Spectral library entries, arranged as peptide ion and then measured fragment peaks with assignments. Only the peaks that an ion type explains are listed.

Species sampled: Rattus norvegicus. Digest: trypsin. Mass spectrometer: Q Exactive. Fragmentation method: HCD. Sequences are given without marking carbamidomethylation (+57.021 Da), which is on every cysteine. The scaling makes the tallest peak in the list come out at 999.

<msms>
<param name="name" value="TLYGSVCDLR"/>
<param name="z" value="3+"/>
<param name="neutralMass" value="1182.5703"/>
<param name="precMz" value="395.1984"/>
<peak_list>
<Peak mz="158.093" intensity="72" assignment="y1-NH3"/>
<Peak mz="175.119" intensity="349" assignment="y1"/>
<Peak mz="187.144" intensity="999" assignment="a2"/>
<Peak mz="215.139" intensity="184" assignment="b2"/>
<Peak mz="288.203" intensity="620" assignment="y2"/>
<Peak mz="403.229" intensity="152" assignment="y3"/>
</peak_list>
</msms>
Confidence in the match: 0.99